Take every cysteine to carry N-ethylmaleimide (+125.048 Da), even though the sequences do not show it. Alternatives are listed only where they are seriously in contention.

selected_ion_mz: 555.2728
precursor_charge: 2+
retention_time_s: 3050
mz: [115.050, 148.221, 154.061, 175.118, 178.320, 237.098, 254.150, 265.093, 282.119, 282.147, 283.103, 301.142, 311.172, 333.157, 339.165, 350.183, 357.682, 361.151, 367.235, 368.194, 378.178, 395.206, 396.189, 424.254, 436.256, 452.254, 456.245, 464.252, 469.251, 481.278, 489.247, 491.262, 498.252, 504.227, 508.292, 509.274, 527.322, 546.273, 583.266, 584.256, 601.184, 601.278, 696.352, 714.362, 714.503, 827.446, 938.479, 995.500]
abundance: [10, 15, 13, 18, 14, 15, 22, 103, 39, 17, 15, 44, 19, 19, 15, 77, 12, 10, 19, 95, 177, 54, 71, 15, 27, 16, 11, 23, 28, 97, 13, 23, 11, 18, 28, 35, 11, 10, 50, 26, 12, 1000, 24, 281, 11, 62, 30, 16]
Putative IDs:
1) GGGQ[Ammonia-loss]IIPTCR	75%
2) another sequence or form	25%
Peak annotations: 175.118: y1; 504.227: y3; 601.278: y4; 714.362: y5; 357.682: y5^2; 827.446: y6; 938.479: y7; 995.500: y8; 498.252: y8^2; 115.050: b2; 283.103: b4; 396.189: b5; 509.274: b6; 583.266: y4-18; 584.256: y4-17; 696.352: y5-18; 489.247: y8-18^2; 154.061: b3-18; 265.093: b4-18; 378.178: b5-18; 491.262: b6-18; 368.194: a5; 481.278: a6; 546.273: prec-18^2; 282.147: internal GQ[Ammonia-loss]I; 339.165: internal GGQ[Ammonia-loss]I

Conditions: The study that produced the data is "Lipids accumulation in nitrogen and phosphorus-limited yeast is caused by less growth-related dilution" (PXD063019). Organisms in this study: Yarrowia lipolytica and Rhodotorula toruloides. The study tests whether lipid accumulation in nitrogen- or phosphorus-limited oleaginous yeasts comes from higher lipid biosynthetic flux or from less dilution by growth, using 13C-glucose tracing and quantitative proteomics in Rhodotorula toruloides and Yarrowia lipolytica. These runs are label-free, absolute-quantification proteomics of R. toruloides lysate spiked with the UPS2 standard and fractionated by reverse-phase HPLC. Sample details: strain: IFO0880; material: cells; method: label-free data-dependent acquisition, Orbitrap Fusion Lumos. Proteolysis: trypsin. Fragmentation | HCD.